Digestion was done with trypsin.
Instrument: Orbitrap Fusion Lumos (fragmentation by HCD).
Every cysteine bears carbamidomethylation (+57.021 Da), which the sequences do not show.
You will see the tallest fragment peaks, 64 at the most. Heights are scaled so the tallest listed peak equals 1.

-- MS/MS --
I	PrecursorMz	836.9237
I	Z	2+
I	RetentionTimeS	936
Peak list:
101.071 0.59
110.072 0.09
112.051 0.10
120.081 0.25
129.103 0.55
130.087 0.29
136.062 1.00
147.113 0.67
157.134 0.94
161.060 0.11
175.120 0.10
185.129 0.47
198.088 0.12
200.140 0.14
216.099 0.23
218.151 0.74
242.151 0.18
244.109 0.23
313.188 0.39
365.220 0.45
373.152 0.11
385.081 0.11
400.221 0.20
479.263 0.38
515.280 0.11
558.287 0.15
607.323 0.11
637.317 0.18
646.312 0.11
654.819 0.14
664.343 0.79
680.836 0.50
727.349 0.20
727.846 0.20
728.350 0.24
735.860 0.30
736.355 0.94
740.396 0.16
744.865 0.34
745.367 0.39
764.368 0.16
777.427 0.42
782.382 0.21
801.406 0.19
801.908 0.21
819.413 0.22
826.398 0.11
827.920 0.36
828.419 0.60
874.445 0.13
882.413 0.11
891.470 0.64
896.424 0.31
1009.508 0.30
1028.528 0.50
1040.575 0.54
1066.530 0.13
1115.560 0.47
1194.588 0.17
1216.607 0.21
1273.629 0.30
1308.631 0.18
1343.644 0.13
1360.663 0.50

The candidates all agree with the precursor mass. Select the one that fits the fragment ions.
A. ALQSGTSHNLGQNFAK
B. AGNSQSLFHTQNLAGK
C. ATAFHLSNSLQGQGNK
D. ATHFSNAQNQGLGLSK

The answer is A. Matches (b and y ions) = 29 for A, 2 for B, 2 for C and 3 for D.

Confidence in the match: confident
Identified fragments: 101.071 = Imm-Q | 110.072 = Imm-H | 120.081 = Imm-F | 129.103 = y1-H2O+ | 130.087 = y1-NH3+ | 147.113 = y1+ | 157.134 = a2+ | 185.129 = b2+ | 198.088 = internal QS-H2O | 200.140 = y2-H2O+ | 216.099 = internal QS | 218.151 = y2+ | 242.151 = internal LQ | 313.188 = b3+ | 365.220 = y3+ | 400.221 = b4+ | 479.263 = y4+ | 558.287 = b6+ | 607.323 = y5+ | 637.317 = y12++ | 646.312 = b13-NH3++ | 654.819 = b13++ | 664.343 = y6+ | 680.836 = y13++ | 728.350 = b14++ | 735.860 = y14-H2O++ | 736.355 = y14-NH3++ | 744.865 = y14++ | 745.367 = y14++ isotope | 764.368 = b8-H2O+ | 777.427 = y7+ | 782.382 = b8+ | 801.406 = y15++ | 801.908 = y15++ isotope | 827.920 = precursor-H2O++ | 828.419 = precursor-NH3++ | 874.445 = y8-NH3+ | 891.470 = y8+ | 896.424 = b9+ | 1009.508 = b10+ | 1028.528 = y9+ | 1066.530 = b11+ | 1115.560 = y10+ | 1194.588 = b12+ | 1216.607 = y11+ | 1273.629 = y12+ | 1308.631 = b13+ | 1343.644 = y13-NH3+ | 1360.663 = y13+